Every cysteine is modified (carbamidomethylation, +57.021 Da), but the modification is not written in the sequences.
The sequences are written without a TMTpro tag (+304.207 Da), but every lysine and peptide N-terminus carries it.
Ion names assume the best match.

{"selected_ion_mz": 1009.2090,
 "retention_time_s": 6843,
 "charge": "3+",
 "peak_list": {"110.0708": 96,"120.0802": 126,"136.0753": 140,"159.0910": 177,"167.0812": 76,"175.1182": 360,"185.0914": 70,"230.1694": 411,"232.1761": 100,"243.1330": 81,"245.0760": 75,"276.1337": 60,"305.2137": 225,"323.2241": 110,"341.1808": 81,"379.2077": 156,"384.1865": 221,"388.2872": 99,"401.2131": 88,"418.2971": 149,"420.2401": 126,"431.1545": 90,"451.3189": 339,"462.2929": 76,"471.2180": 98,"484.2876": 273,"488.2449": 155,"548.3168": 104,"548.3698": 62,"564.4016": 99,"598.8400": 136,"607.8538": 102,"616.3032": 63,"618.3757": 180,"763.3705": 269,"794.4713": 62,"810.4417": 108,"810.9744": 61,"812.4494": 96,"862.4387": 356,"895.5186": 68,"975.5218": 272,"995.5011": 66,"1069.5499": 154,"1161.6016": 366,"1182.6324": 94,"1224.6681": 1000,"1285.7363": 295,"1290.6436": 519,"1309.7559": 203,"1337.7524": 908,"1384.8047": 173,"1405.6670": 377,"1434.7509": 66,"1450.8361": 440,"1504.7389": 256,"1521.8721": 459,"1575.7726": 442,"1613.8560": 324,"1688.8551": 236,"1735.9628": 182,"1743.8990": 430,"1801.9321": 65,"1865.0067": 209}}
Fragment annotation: 120.0802 is imm(F), 159.0910 is imm(W), 167.0812 is SP-H2O internal, 175.1182 is y1, 185.0914 is SP internal, 243.1330 is EI internal, 245.0760 is DE internal, 276.1337 is FQ internal, 305.2137 is whole tag, 384.1865 is y3-NH3, 401.2131 is y3, 420.2401 is b1, 431.1545 is DEW internal, 471.2180 is y4-NH3, 484.2876 is b3++, 488.2449 is y4, 548.3168 is b4++, 616.3032 is y5, 763.3705 is y6, 810.9744 is b9++, 862.4387 is y7, 975.5218 is y8, 1161.6016 is y9, 1224.6681 is b5, 1290.6436 is y10, 1309.7559 is a6, 1337.7524 is b6, 1405.6670 is y11, 1450.8361 is b7, 1504.7389 is y12, 1521.8721 is b8, 1575.7726 is y13, 1688.8551 is y14, 1735.9628 is b10, 1801.9321 is y15, 1865.0067 is b11
Call: DKDQEIIAVDEWIVFQSPER, probability 99%
Calculated monoisotopic mass: 3024.6053 Da | Precursor mass error: -0.1 ppm | Matched intensity: 68% | Cleavages seen: 17 of 19 | Protein match: ATP-dependent DNA/RNA helicase DHX36 (Dhx36, Q8VHK9) | Position in protein: 915-934 | Order not shown by the fragments: K2-D3, P18-E19

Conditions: Species sampled: Mus musculus. Recorded for this sample: material: chondrocytes; extract: total protein (unenriched); fraction: 11. Proteins were proteolysed with trypsin. The instrument was Orbitrap Fusion Lumos.